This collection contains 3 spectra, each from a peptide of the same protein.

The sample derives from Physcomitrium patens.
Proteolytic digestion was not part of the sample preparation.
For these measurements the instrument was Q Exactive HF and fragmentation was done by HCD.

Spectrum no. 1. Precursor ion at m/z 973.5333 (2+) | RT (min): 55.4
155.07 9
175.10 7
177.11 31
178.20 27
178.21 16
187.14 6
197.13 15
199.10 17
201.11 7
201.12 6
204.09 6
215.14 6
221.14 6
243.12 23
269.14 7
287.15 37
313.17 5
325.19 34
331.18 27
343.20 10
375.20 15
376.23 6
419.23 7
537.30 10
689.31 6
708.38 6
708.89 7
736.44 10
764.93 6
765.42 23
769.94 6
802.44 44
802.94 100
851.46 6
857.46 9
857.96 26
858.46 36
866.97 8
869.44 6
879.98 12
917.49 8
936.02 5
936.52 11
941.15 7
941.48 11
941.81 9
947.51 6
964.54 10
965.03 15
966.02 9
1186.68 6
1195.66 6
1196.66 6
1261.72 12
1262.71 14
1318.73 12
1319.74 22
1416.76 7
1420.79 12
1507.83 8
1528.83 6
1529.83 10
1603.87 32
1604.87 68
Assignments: 537.30 is y5 | 736.44 is y7 +KA | 851.46 is y8 +D | 964.54 is y9 +L | 1261.72 is y12 +PSL | 1318.73 is y13 +G | 1603.87 is y16 +PST | 802.44 is y16^2 | 215.14 is b2 +LT | 343.20 is b3 +Q | 869.44 is b9 | 936.02 is b18^2 | 947.51 is y9-NH3 | 857.46 is y17-H2O^2 | 857.96 is y17-NH3^2 | 197.13 is b2-H2O | 325.19 is b3-H2O | 187.14 is a2 | 965.03 is prec-NH3^2 | 858.46 is y17-NH3^2 iso1 | 936.52 is b18^2 iso1 | 1262.71 is y12 iso1
Top hit: LTQPSTGPSLLDKAKGYLG
Assignment confidence: confident, 99%

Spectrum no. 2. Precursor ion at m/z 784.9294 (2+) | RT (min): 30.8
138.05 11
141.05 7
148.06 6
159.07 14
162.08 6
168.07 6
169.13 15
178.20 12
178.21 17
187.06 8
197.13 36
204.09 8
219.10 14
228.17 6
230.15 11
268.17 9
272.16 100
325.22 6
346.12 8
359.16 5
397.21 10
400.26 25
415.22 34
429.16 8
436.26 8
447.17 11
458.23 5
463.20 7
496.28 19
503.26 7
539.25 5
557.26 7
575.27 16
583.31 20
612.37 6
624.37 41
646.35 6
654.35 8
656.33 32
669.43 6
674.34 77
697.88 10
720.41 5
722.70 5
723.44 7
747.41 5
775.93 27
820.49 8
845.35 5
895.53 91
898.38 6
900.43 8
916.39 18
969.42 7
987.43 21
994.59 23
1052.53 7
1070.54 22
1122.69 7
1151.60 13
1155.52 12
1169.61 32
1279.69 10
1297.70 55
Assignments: 272.16 is y3 +PVG | 400.26 is y4 +K | 669.43 is y7 +GIV | 895.53 is y9 +PE | 994.59 is y10 +V | 1122.69 is y11 +K | 612.37 is y12^2 +T | 720.41 is y14^2 +SE | 346.12 is b3 +ESE | 447.17 is b4 +T | 575.27 is b5 +K | 674.34 is b6 +V | 900.43 is b8 +PE | 1070.54 is b10 +GI | 1169.61 is b11 +V | 1297.70 is b12 +K | 697.88 is b13^2 +P | 747.41 is b14^2 +V | 429.16 is b4-H2O | 557.26 is b5-H2O | 656.33 is b6-H2O | 1052.53 is b10-H2O | 1151.60 is b11-H2O | 1279.69 is b12-H2O | 775.93 is prec-H2O^2 | 169.13 is int VP-CO | 197.13 is int VP | 228.17 is int KV | 230.15 is int TK | 325.22 is int KVP | 397.21 is int PEGI | 496.28 is int PEGIV | 624.37 is int PEGIVK
Top hit: ESETKVPEGIVKPVG
Assignment confidence: confident, 99%
Probably mixed in: ASAEVEEEAAPAPVAE, charge 2, m/z 785.37; its peaks: 148.06 is y1 | 219.10 is y2 | 359.16 is b4 | 415.22 is y4 | 458.23 is b5 | 583.31 is y6 | 654.35 is y7 | 845.35 is b8 | 916.39 is b9 | 987.43 is b10 | 1155.52 is b12

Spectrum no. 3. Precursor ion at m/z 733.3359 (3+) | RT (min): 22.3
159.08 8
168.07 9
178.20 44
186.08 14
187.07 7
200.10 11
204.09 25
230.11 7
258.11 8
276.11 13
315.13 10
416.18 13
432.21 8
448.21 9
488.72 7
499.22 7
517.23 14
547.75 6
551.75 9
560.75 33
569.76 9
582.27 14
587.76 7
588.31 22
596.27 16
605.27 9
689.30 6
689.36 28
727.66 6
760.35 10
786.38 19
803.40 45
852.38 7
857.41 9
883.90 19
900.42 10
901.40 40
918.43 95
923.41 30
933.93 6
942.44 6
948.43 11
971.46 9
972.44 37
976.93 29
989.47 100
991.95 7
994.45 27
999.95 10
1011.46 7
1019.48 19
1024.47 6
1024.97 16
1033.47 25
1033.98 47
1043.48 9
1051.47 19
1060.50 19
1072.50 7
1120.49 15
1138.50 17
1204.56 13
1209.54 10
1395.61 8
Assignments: 432.21 is y4 | 588.31 is y5 +R | 689.36 is y6 +T | 803.40 is y7 +N | 918.43 is y8 +D | 989.47 is y9 +A | 1060.50 is y10 +A | 1204.56 is y12 +GS | 942.44 is y18^2 | 999.95 is y19^2 +D | 200.10 is b3 +GAA | 315.13 is b4 +D | 416.18 is b5 +T | 517.23 is b6 +T | 760.35 is b8 +KD | 923.41 is b9 +Y | 994.45 is b10 +A | 1051.47 is b11 +G | 1138.50 is b12 +S | 569.76 is b12^2 | 1209.54 is b13 +A | 605.27 is b13^2 | 1395.61 is b15 +AD | 883.90 is b18^2 +NTR | 948.43 is b19^2 +E | 976.93 is b20^2 +G | 1033.47 is b21^2 +L | 786.38 is y7-NH3 | 900.42 is y8-H2O | 901.40 is y8-NH3 | 971.46 is y9-H2O | 972.44 is y9-NH3 | 1043.48 is y10-NH3 | 933.93 is y18-NH3^2 | 499.22 is b6-H2O | 488.72 is b10-H2O^2 | 1120.49 is b12-H2O | 560.75 is b12-H2O^2 | 596.27 is b13-H2O^2 | 689.30 is b15-H2O^2 | 1024.47 is b21-H2O^2 | 1024.97 is b21-NH3^2 | 727.66 is prec-NH3^3 | 159.08 is int SA | 187.07 is int AD | 230.11 is int SAA | 258.11 is int AAD | 1033.98 is b21^2 iso1
Top hit: GAADTTKDYAGSAADNTREGLN
Assignment confidence: confident, 99%

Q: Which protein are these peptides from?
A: Uncharacterized protein (LOC112287689, A0A7I4A3M9).

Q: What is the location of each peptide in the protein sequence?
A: ESETKVPEGIVKPVG (223-237), LTQPSTGPSLLDKAKGYLG (555-573), GAADTTKDYAGSAADNTREGLN (574-595).

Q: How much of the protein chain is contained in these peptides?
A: 6% (56 of 882 residues).